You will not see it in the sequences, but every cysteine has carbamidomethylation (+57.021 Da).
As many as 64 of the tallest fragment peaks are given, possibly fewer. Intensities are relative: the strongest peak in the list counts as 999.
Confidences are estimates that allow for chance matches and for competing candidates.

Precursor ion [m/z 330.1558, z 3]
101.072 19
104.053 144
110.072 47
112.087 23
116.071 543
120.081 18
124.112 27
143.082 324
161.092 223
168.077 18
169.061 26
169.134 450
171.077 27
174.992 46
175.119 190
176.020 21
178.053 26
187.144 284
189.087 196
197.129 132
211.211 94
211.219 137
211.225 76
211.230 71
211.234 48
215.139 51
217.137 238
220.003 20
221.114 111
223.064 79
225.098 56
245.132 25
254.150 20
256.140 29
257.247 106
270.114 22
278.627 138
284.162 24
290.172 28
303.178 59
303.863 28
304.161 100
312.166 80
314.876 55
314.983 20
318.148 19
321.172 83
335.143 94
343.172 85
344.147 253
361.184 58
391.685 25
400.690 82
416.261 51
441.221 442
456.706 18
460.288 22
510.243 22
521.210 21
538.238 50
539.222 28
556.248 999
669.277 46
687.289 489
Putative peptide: STLMN[Deamidated]HER
Estimated probability: 0.99
Mods: deamidation on N5
Error: +1.2 ppm
Intensity explained: 61%
Backbone bonds with an ion: 6 of 7
Source protein: Zinc finger protein 250 (ZNF250, P15622)
Position in protein: 408-415
Taxon: Homo sapiens
Labelled peaks: 175.119 [y1]; 304.161 [y2]; 441.221 [y3]; 221.114 [y3++]; 556.248 [y4]; 278.627 [y4++]; 687.289 [y5]; 344.147 [y5++]; 400.690 [y6++]; 189.087 [b2]; 538.238 [y4-H2O]; 539.222 [y4-NH3]; 270.114 [y4-NH3++]; 669.277 [y5-H2O]; 335.143 [y5-H2O++]; 391.685 [y6-H2O++]; 171.077 [b2-H2O]; 284.162 [b3-H2O]; 161.092 [a2]; 187.144 [int TL-CO]; 197.129 [int TL-H2O]; 215.139 [int TL]; 217.137 [int LM-CO]; 245.132 [int LM]; 104.053 [imm M]; 110.072 [imm H]; 112.087 [imm R-NH3]

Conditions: Sampled organism(s): Homo sapiens. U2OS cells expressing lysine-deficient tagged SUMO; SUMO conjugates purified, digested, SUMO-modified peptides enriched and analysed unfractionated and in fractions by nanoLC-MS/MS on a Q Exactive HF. The sample: strain: U2OS; material: cells; method: Q Exactive HF; fraction: F1. The protein sample was treated with trypsin for digestion. Fragmentation = HCD.